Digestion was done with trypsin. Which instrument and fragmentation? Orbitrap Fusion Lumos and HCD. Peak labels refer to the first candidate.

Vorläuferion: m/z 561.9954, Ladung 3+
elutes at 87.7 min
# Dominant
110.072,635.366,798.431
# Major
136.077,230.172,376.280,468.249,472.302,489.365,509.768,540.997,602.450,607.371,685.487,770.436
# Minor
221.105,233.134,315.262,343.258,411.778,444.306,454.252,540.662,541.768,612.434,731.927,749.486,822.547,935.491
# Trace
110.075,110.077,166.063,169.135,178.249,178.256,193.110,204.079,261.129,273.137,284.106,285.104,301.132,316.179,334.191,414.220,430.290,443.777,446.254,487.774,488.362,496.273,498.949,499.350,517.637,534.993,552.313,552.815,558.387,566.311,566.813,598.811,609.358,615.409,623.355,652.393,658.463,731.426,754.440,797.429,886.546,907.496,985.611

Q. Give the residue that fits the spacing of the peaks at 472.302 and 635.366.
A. The distance between the peaks is 163.064, which fits the residue mass of tyrosine (Y), 163.063.

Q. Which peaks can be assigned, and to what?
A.
376.280,y1 +K(tmt)
489.365,y2 +L
602.450,y3 +L
749.486,y4 +M(ox)
886.546,y5 +H
443.777,y5++
343.258,b1 +(tmt)-L
472.302,b2 +E
635.366,b3 +Y
798.431,b4 +Y
935.491,b5 +H
468.249,b5++
541.768,b6++ +M(ox)
685.487,y4-CH4SO
822.547,y5-CH4SO
411.778,y5-CH4SO++
985.611,y6-CH4SO
315.262,a1
444.306,a2
607.371,a3
770.436,a4
907.496,a5
540.662,p-CH4SO+++
233.134,internal M(ox)L-CO
261.129,internal M(ox)L
273.137,internal YH-CO
285.104,internal HM(ox)
301.132,internal YH
110.072,immonium H
136.077,immonium Y
230.172,whole tag

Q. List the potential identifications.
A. (tmt)-LEYYHM(ox)LLK(tmt), secure